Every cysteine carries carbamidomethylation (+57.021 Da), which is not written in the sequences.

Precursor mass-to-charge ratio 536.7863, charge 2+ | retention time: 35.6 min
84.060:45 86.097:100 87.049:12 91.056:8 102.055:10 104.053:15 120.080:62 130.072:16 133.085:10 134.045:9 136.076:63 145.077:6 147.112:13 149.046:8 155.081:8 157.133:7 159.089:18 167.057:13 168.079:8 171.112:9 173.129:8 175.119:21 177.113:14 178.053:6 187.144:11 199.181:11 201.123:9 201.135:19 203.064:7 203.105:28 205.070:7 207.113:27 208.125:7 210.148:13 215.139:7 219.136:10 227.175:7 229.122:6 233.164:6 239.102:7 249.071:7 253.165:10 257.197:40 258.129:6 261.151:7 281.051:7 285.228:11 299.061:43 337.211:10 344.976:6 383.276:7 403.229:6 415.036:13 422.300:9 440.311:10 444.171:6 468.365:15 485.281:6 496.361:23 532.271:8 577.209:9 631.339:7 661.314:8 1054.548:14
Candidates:
* LRLLPGSSDD (good, 90%)
Mods: none
Theoretical neutral mass: 1071.5560 Da
Share of listed intensity explained: 19%
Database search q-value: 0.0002
Measured neutral mass: 1071.558 Da
Stretches of unproven order: L1-L3, P5-S8
Assignments:
86.097 → immonium L/I
134.045 → y1
249.071 → y2
253.165 → b2-NH3
383.276 → b3
468.365 → a4
496.361 → b4
577.209 → y6

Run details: Sample details: organism: Physcomitrella patens. Proteolytic enzyme: trypsin. Spectra were acquired on Q Exactive.